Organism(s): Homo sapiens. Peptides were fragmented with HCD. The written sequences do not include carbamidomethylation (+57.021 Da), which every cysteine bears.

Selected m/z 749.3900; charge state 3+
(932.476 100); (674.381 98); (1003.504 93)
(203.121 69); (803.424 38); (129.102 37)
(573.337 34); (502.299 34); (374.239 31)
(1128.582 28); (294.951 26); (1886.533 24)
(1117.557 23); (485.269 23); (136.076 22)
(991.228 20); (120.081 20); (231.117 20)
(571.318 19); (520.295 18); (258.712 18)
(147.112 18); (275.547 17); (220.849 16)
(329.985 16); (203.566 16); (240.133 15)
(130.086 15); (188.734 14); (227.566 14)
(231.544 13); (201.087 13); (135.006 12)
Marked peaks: 147.112 -> y1; 374.239 -> y3; 502.299 -> y4; 573.337 -> y5; 674.381 -> y6; 803.424 -> y7; 932.476 -> y8; 1003.504 -> y9; 129.102 -> y1-18; 130.086 -> y1-17; 485.269 -> y4-17; 201.087 -> AE internal
Top candidate: (pyro)-QEHRQRIQALAEETAQNLK, probability 0.90
Molecular formula: C94H156N32O32
Protein match: Exocyst complex component 8 (EXOC8, Q8IYI6)
Neutral mass: 2245.148 Da
Stretches of unproven order: Q1-L10, N17-L18